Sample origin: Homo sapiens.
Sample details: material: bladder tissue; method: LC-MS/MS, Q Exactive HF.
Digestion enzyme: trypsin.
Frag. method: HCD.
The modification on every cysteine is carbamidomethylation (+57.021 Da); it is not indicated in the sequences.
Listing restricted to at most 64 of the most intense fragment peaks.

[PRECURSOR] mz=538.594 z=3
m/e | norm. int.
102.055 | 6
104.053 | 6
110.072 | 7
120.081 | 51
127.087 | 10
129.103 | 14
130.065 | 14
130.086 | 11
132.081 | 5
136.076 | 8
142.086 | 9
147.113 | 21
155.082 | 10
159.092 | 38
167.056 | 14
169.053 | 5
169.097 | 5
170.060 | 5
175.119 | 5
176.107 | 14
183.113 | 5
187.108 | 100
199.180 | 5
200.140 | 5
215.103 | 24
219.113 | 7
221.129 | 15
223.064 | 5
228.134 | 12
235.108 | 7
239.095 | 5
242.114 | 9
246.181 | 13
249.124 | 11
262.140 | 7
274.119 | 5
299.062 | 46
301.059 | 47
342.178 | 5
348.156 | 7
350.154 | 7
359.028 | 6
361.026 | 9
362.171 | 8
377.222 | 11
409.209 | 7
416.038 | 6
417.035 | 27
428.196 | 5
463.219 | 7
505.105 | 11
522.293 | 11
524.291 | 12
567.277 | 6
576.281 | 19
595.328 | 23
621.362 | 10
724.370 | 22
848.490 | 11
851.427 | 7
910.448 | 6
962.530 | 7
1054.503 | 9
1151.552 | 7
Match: DVFTPGSWEAFMVK (0.99)
Formula: C76H108N16O21S
Cleavages seen: 11 of 13
Protein: Tuftelin-interacting protein 11 (TFIP11, Q9UBB9)
Order not fixed by the main ion series: D1-V2, G6-S7
Peak labels:
  187.108 a_2
  120.081 imm(F)
  159.092 imm(W)
  215.103 b_2
  595.328 y_5
  724.370 y_6
  147.113 y_1
  576.281 y_10^2
  221.129 int FT-CO
  129.103 y_1-H2O
  246.181 y_2
  524.291 y_4
  249.124 int FT
  130.086 y_1-NH3
  377.222 y_3
  155.082 int PG
  127.087 int PG-CO
  242.114 int PGS
  1054.503 y_9
  362.171 b_3
  348.156 int EAF
  463.219 b_4
  350.154 int AFM
  1151.552 y_10
  219.113 int AF
  102.055 imm(E)
  104.053 imm(M)
  567.277 y_10-H2O^2
  910.448 y_7
  274.119 int SW
  428.196 int PGSW